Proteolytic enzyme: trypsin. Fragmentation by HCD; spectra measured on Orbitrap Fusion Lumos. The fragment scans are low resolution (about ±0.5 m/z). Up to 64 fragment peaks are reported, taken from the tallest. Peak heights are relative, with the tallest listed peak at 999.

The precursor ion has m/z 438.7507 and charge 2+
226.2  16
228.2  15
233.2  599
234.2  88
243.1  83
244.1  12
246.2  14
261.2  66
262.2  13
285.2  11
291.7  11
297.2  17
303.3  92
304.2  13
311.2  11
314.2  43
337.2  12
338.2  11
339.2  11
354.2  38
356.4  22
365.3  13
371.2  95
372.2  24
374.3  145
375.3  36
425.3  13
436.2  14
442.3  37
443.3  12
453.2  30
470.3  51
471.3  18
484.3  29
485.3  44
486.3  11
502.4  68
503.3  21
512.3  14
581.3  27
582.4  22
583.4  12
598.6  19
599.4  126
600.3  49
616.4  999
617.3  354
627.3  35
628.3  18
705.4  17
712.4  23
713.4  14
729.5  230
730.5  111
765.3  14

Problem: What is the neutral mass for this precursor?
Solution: The calculation (m/z − 1.00728) × 2 returns 875.487 Da.

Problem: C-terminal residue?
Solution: Lysine [K].

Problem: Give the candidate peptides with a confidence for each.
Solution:
* FINQAGVK, high, 99%

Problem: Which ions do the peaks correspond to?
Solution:
- a2, 233.2
- b2-18, 243.1
- b2, 261.2
- y3, 303.3
- y4, 374.3
- b3, 375.3
- y5-18, 484.3
- y5, 502.4
- b4, 503.3
- y6-17, 599.4
- y6-17+i, 600.3
- y6, 616.4
- y6+i, 617.3
- y7, 729.5